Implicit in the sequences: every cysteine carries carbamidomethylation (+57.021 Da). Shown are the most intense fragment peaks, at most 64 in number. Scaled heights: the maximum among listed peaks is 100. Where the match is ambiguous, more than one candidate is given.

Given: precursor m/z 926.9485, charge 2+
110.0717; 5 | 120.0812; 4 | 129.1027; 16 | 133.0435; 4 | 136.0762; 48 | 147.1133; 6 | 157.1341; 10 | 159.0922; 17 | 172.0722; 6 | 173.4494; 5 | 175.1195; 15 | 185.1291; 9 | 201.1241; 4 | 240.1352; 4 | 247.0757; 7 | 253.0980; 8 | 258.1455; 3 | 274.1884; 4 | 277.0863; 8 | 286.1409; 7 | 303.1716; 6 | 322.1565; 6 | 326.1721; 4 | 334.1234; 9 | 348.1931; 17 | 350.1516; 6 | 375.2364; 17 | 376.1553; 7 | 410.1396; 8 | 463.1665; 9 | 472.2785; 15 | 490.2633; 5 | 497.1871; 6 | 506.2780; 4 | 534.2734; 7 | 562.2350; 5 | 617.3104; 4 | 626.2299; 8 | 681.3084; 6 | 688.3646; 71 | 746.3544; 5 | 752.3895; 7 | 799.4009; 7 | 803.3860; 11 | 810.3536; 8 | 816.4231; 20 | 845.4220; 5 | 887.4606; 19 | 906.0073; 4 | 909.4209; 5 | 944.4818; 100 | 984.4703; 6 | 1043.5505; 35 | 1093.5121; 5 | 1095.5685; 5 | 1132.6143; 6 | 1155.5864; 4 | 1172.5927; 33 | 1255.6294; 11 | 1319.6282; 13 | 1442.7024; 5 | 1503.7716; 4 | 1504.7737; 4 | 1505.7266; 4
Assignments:
* 944.4818 = y(9)
* 688.3646 = y(6)
* 136.0762 = imm(Y)
* 1043.5505 = y(10)
* 1172.5927 = y(11)
* 816.4231 = y(7)
* 887.4606 = y(8)
* 159.0922 = imm(W)
* 348.1931 = b(3)
* 375.2364 = y(3)
* 175.1195 = y(1)
* 1319.6282 = y(12)
* 1255.6294 = y(12)-CH4SO
* 157.1341 = a(2)
* 463.1665 = int WM[Oxidation]E
* 334.1234 = int WM[Oxidation]
* 185.1291 = b(2)
* 626.2299 = int YWM[Oxidation]E
* 810.3536 = b(6)
* 277.0863 = int M[Oxidation]E
* 534.2734 = b(4)
* 376.1553 = int M[Oxidation]EV
* 286.1409 = int EVG
* 799.4009 = y(7)-NH3
* 350.1516 = int YW
* 497.1871 = int YWM[Oxidation]
* 322.1565 = int YW-CO
* 681.3084 = b(5)
* 562.2350 = int WM[Oxidation]EV
* 746.3544 = b(6)-CH4SO
* 909.4209 = b(7)
* 490.2633 = y(4)
* 845.4220 = b(7)-CH4SO
* 201.1241 = int TV
* 506.2780 = a(4)
* 274.1884 = y(2)
* 617.3104 = b(5)-CH4SO
Putative IDs: {"ALYWM[Oxidation]EVGAQPTDTVR": "99%"}
Molecular formula: C82H125N21O26S
Calculated mass: 1851.8825 Da
Share of listed intensity explained: 78%
Bonds covered: 13 of 15
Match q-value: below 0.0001
Neutral mass: 1851.882 Da

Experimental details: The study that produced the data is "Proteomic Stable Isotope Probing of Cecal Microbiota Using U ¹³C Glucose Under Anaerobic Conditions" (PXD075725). Recorded for this sample: organism: mouse cecal microbiota; treatment: 100% U-13C glucose labelling; medium: deoxygenated M9 medium with 0.3 g/L sodium thioglycolate; setting: anaerobic incubation. Proteins were digested with trypsin. Instrument: Orbitrap Fusion Lumos, HCD.